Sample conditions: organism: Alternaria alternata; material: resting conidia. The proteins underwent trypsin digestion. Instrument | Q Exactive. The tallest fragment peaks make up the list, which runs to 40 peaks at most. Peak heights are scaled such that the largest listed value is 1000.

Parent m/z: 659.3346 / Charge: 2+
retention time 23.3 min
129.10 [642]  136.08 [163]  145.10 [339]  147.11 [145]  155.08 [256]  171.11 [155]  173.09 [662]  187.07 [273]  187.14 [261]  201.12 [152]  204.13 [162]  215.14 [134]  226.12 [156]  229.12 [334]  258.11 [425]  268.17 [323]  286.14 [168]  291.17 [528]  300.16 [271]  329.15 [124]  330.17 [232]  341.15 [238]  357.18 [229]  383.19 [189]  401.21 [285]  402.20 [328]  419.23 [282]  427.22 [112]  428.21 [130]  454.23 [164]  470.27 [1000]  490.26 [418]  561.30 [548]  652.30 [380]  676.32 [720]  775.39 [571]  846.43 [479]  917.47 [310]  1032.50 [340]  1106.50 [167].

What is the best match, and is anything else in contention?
{"ATLDAAVDAAQSGK": "very high, 99%"}

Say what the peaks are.
y1 147.11
y2 204.13
y3 291.17
y4 419.23
y5 490.26
y6 561.30
y7 676.32
y8 775.39
y9 846.43
y10 917.47
y11 1032.50
b2 173.09
y1-H2O 129.10
y4-NH3 402.20
b2-H2O 155.08
b3-H2O 268.17
b4-H2O 383.19
b5-H2O 454.23
a2 145.10
internal-AV 171.11
internal-DA 187.07
internal-TL-CO 187.14
internal-LD-CO 201.12
internal-TL 215.14
internal-LD 229.12
internal-DAA 258.11
internal-AVD 286.14
internal-LDA 300.16
internal-TLD 330.17
internal-DAAV 357.18